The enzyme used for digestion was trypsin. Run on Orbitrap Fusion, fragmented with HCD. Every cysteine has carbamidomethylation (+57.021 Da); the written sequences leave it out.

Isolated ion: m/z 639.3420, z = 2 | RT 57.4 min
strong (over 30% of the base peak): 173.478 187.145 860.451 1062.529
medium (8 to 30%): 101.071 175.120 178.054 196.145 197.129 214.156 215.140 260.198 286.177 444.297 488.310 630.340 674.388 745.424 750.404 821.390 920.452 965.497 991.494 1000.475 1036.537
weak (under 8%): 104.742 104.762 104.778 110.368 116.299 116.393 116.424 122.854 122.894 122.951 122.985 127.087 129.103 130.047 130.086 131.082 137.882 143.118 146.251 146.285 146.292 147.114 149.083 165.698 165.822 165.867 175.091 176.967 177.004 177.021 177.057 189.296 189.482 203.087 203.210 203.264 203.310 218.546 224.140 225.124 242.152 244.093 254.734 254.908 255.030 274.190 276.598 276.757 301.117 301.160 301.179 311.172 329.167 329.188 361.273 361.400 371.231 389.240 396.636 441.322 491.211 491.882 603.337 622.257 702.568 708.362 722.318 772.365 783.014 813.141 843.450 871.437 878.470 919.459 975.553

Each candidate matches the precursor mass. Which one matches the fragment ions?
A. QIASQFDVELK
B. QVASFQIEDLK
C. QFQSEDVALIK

QIASQFDVELK (A). Number of matched b and y ions: 10 for A, 3 for B and 2 for C.

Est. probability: 99%
Fragment assignments:
y7-H2O	860.451
y9	1036.537
a2	214.156
y6	750.404
b9-H2O	1000.475
y8	965.497
prec-H2O²⁺	630.340
y2	260.198
y4	488.310
a1	101.071
b2	242.152
b7-H2O	772.365
y3-H2O	371.231
y7	878.470
y1	147.114
b8-H2O	871.437
y1-H2O	129.103
b2-NH3	225.124
y1-NH3	130.086
b2-H2O	224.140
y5	603.337
y3	389.240